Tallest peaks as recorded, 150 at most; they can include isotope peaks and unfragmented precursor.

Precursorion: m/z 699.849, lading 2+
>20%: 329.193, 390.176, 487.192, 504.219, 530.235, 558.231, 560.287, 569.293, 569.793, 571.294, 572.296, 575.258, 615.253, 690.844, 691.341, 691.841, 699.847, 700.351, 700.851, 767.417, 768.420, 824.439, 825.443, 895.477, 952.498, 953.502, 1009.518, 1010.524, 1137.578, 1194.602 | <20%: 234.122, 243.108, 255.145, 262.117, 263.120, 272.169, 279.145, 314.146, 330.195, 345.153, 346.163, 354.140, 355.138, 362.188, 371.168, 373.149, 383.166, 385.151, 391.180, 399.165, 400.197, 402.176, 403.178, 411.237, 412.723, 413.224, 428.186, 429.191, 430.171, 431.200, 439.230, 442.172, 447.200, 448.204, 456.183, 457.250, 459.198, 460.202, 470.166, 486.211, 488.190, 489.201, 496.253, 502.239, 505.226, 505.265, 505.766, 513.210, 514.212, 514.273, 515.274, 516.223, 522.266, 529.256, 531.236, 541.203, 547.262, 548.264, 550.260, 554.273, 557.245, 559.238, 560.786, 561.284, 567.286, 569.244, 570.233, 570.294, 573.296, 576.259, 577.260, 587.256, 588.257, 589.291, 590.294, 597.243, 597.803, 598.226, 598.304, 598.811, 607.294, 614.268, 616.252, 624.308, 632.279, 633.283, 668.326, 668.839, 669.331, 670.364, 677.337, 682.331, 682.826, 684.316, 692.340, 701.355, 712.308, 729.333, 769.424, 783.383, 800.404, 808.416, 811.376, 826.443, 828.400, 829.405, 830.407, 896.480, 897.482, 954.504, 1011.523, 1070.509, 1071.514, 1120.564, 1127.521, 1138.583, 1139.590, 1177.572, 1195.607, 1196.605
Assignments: a2 234.122; int GQG 243.108; y2-NH3 255.145; b2 262.117; b2 13C 263.120; y2 272.169; int QGGA 314.146; y3 329.193; y3 13C 330.195; b3-NH3 373.149; b3 390.176; b3 13C 391.180; y9 2+ 412.723; y9 2+ 13C 413.224; b4-NH3 430.171; int PVGGQ 439.230; b4 447.200; b4 13C 448.204; y4 457.250; b5-H2O 486.211; b5-NH3 487.192; int PVGGQG 496.253; b5 504.219; b5 13C 505.226; y12 2+ 505.265; y12 2+ 13C 505.766; y5 514.273; y5 13C 515.274; a6 547.262; a6 13C 548.264; y6-NH3 554.273; b6-H2O 557.245; b6-NH3 558.231; b6-NH3 13C 559.238; y13 2+ 569.293; y13 2+ 13C 569.793; y13 2+ 13C2 570.294; y6 571.294; y6 13C 572.296; y6 13C2 573.296; b6 575.258; b6 13C 576.259; b6 13C2 577.260; y14-NH3 2+ 589.291; y14 2+ 597.803; y14 2+ 13C 598.304; y14 2+ 13C2 598.811; b7-H2O 614.268; b7-NH3 615.253; b7-NH3 13C 616.252; b7 632.279; b7 13C 633.283; y7 670.364; p-H2O 2+ 690.844; p-NH3 2+ 691.341; p-NH3 2+ 13C 691.841; p-NH3 2+ 13C2 692.340; p 2+ 699.847; p 2+ 13C 700.351; p 2+ 13C2 700.851; p 2+ 13C3 701.355; b8-NH3 712.308; b8 729.333; y8 767.417; y8 13C 768.420; y8 13C2 769.424; a9 800.404; b9-NH3 811.376; y9 824.439; y9 13C 825.443; y9 13C2 826.443; b9 828.400; b9 13C 829.405; b9 13C2 830.407; y10 895.477; y10 13C 896.480; y10 13C2 897.482; y11 952.498; y11 13C 953.502; y11 13C2 954.504; y12 1009.518; y12 13C 1010.524; y12 13C2 1011.523; b12 1070.509; b12 13C 1071.514; b13 1127.521; y13 1137.578; y13 13C 1138.583; y13 13C2 1139.590; y14-NH3 1177.572; y14 1194.602; y14 13C 1195.607; y14 13C2 1196.605
Putative peptide: (cam)-FGQGGAGPVGGQGPR
Conf.: about even, 50%
Competing matches: none in contention

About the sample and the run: Sampled organism(s): Homo sapiens. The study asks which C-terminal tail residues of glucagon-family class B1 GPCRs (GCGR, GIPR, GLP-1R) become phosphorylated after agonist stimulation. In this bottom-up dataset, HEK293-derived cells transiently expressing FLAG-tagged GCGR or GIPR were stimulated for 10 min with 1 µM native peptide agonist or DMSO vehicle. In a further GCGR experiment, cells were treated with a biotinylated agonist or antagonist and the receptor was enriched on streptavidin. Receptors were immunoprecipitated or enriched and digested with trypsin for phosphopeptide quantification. The digestion used trypsin.